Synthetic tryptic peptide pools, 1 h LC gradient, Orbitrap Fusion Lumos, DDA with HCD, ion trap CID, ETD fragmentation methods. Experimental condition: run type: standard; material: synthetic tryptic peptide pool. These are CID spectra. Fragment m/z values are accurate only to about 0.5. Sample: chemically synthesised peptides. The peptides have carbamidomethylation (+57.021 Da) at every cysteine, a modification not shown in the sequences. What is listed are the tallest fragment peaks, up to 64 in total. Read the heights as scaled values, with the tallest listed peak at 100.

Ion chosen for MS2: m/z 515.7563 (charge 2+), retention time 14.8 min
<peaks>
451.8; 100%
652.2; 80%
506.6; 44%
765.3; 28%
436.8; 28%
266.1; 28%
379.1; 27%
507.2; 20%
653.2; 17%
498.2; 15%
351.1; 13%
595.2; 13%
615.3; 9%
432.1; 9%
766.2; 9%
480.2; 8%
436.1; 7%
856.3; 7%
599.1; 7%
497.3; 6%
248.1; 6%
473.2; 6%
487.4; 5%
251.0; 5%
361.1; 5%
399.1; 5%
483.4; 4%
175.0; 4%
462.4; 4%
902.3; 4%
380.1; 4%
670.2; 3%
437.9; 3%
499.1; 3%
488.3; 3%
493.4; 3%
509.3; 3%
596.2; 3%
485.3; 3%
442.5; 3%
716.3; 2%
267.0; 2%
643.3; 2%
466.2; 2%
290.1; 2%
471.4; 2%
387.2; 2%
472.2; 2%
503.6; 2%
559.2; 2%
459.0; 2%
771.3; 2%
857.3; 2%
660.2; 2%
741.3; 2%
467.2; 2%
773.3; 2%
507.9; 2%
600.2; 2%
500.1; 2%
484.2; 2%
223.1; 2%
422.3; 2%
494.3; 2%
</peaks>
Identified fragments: y1 at 175.0, y2 at 290.1, y4 at 432.1, y5 at 595.2, y6 at 652.2, y7 at 765.3, y8 at 902.3, y8++ at 451.8, y9++ at 480.2, b3 at 266.1, b4 at 379.1, b5 at 436.1, b6 at 599.1, b7 at 670.2, b8 at 741.3, b9 at 856.3, b3-H2O at 248.1, a4 at 351.1, precursor-H2O++ at 506.6, b4 isotope at 380.1, y5 isotope at 596.2, b6 isotope at 600.2, y6 isotope at 653.2, y7 isotope at 766.2, b9 isotope at 857.3
Possible peptides:
#1 AGHLGYAADR 99%
Chemical formula: C44H67N15O14
Calculated monoisotopic mass: 1029.4992 Da
Matched intensity: 71%
Bonds covered: 9 of 9
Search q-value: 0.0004
Neutral mass: 1029.498 Da
Peptide ends: one end was not made by the enzyme
Stretches of unproven order: none